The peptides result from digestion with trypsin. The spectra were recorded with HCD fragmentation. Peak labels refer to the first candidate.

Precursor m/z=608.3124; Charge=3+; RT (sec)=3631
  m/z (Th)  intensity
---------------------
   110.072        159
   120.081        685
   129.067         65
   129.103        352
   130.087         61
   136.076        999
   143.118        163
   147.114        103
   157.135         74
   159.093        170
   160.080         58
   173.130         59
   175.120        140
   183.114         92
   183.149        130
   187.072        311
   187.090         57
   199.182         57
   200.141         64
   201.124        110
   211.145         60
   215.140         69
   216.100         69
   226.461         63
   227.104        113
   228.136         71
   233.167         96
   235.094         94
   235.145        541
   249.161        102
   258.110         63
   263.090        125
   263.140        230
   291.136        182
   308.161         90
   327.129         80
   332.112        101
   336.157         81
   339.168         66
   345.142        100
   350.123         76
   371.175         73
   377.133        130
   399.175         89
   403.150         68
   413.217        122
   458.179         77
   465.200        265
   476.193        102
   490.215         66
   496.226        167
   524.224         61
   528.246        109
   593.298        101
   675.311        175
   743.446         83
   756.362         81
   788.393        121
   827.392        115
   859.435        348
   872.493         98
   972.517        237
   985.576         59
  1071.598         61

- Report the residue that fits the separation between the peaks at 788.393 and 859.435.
  Measured gap 71.042 versus residue mass 71.037: a match to alanine (A).

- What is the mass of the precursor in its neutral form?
  From (m/z − 1.00728) × 3 we get 1821.915 Da.

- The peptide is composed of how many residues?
  It has 16 residues.

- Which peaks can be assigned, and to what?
  110.072 -> Imm-H, 120.081 -> Imm-F, 129.103 -> y1-H2O, 130.087 -> y1-NH3, 136.076 -> Imm-Y, 147.114 -> y1, 173.130 -> internal LS-CO, 183.114 -> internal LS-H2O, 201.124 -> internal LS, 235.145 -> a2, 263.140 -> b2, 377.133 -> internal SSSD, 413.217 -> y3, 528.246 -> y4, 675.311 -> y5, 788.393 -> y6, 859.435 -> y7, 972.517 -> y8, 1071.598 -> y9

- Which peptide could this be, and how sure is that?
  VYLSSSDVIAIFDHEK, 99%

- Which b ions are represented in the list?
  b2.

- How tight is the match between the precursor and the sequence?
  Taking 608.3122 as the calculated m/z, the error equals +0.3 ppm.

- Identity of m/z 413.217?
  The ion at m/z 413.217 is y3, corresponding to the last 3 residues (HEK), charge 1+.

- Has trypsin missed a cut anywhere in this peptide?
  Missed sites: 0.